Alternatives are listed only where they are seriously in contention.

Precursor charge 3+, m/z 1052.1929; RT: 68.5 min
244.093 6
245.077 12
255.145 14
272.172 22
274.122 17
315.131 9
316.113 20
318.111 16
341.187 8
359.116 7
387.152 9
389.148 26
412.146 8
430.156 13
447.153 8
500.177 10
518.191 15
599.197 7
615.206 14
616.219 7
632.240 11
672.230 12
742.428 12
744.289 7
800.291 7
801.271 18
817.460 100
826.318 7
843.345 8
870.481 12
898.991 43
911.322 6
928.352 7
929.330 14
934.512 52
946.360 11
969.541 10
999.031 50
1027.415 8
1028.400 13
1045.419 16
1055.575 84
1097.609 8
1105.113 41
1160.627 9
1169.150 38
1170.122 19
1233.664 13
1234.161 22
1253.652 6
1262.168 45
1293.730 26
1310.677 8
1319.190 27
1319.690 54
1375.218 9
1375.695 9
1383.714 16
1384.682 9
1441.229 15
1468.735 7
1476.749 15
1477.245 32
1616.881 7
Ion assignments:
y2 272.172
y7 742.428
y8 870.481
y9 969.541
y10 1097.609
y12 1293.730
y15^2 817.460
y16^2 898.991
y17^2 934.512
y18^2 999.031
y19^2 1055.575
y20^2 1105.113
y21^2 1169.150
y22^2 1233.664
y23^2 1262.168
y24^2 1319.190
y25^2 1383.714
y26^2 1441.229
y27^2 1476.749
b3 274.122
b4 389.148
b5 518.191
b6 632.240
b9 946.360
b10 1045.419
y2-17 255.145
y15-17 1616.881
y21-17^2 1160.627
y23-17^2 1253.652
y24-17^2 1310.677
b5-18 500.177
b6-17 615.206
b7-17 672.230
b8-18 800.291
b8-17 801.271
b9-18 928.352
b9-17 929.330
b10-18 1027.415
b10-17 1028.400
internal-EN 244.093
internal-DE 245.077
internal-GEQ 315.131
internal-ADE 316.113
internal-MAD 318.111
internal-ADEN 430.156
internal-MADE 447.153
y22^2 13C 1234.161
y24^2 13C 1319.690
y27^2 13C 1477.245
First choice: AMADENGEQVLEAYPSRPVQVQGLNSVPR - 99%
Modified residues: none | Theoretical neutral mass: 3153.5513 Da | Precursor error: +1.8 ppm | Matched intensity: 89% | Bonds covered: 19 of 28 | Source protein: Translation initiation factor IF-2 (infB, A0AAJ5SH03) | Protein positions: 636-664 | Neutral mass: 3153.557 Da | Residues the ladder does not order: A1-M2, P15-R17, P18-V19, G23-V27, P28-R29

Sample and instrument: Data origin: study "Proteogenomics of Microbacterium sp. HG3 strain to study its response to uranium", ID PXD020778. Sample source (organism): Microbacterium sp. Sample details: strain: HG3. Proteolytic enzyme: trypsin. Instrument | Q Exactive HF.